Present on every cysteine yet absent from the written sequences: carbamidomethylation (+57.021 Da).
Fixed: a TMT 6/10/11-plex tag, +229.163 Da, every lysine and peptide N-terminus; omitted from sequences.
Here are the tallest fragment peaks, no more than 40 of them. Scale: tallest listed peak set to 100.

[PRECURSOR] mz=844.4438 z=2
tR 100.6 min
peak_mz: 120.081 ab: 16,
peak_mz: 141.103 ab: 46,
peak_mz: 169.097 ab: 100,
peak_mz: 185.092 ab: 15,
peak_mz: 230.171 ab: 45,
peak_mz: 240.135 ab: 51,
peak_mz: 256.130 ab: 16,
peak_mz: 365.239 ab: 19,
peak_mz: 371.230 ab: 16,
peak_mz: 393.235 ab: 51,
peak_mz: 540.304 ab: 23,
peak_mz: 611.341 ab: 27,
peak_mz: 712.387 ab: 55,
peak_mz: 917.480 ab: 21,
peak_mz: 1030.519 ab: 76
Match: YFATFGNLSSPAAI
Probability: 90%
Modified residues: only the fixed ones
Elemental formula: C77[13C]4H119N16[15N]O22
Calculated mass: 1686.8820 Da
Precursor mass error: -5.3 ppm
Explained intensity: 96%
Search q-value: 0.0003
Neutral mass: 1686.873 Da
Annotated peaks: 371.230: y4, 393.235: b1, 540.304: b2, 611.341: b3, 712.387: b4, 1030.519: b7, 365.239: a1, 141.103: int PA-CO, 169.097: int PA, 185.092: int SP, 240.135: int PAA, 256.130: int SPA, 120.081: Imm-F, 230.171: intact tag

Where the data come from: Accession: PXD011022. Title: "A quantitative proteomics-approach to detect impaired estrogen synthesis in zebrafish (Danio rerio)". Sampled organism(s): Danio rerio. Protease used: trypsin. Mass spectrometer: Q Exactive.